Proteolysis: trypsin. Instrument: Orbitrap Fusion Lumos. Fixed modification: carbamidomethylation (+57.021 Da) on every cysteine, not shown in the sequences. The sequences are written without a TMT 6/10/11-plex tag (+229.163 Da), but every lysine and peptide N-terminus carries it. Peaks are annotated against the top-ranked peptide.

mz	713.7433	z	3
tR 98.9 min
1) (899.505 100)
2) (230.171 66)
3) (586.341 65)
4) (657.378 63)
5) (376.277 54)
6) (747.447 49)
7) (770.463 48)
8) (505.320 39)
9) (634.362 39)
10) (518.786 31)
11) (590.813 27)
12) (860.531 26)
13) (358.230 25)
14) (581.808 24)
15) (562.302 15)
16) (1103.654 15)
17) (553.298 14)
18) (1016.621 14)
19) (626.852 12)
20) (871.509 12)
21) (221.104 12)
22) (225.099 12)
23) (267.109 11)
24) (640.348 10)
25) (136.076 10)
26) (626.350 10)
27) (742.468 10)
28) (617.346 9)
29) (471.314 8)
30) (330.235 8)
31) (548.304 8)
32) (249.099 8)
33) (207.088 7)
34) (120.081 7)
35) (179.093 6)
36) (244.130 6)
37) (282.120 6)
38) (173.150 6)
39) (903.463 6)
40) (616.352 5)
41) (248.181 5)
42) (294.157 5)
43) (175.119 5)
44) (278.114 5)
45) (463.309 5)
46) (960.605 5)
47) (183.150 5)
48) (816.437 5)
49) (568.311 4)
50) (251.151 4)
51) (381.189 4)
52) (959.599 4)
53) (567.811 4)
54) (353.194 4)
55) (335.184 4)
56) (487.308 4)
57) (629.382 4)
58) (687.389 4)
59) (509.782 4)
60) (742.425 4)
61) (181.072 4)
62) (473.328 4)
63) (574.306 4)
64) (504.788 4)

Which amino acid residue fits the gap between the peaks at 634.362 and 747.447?
Spacing 113.085 -> leucine or isoleucine (L/I), residue mass 113.084.

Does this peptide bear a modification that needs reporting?
No, there is none to report.

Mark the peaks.
376.28: y1 +K, 505.32: y2 +E, 634.36: y3 +E, 747.45: y4 +L, 860.53: y5 +L, 959.60: y6 +V, 1016.62: y7 +G, 1103.65: y8 +S, 358.23: b1 +Q, 471.31: b2 +L, 586.34: b3 +D, 657.38: b4 +A, 770.46: b5 +L, 899.51: b6 +E, 518.79: b7^2+ +H, 562.30: b8^2+ +S, 590.81: b9^2+ +G, 640.35: b10^2+ +V, 487.31: y2-H2O, 616.35: y3-H2O, 509.78: b7-H2O^2+, 553.30: b8-H2O^2+, 581.81: b9-H2O^2+, 330.24: a1, 629.38: a4, 742.47: a5, 871.51: a6, 207.09: HS-H2O internal, 225.10: HS internal, 244.13: SGV internal, 249.10: EH-H2O internal, 267.11: EH internal, 282.12: HSG internal, 381.19: HSGV internal, 230.17: tag ion, 960.61: y6 isotope

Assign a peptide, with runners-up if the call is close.
QLDALEHSGVLLEEK
Reliability: 99%

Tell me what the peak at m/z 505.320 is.
m/z 505.320 is due to y2, that is, the last 2 residues (EK), charge 1+.

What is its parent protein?
MICAL-like protein 1 (Micall1, Q8BGT6), residues 701 to 715.

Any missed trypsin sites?
Zero missed sites.

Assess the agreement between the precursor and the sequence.
By calculation the m/z is 713.7402, which means an error of +4.3 ppm.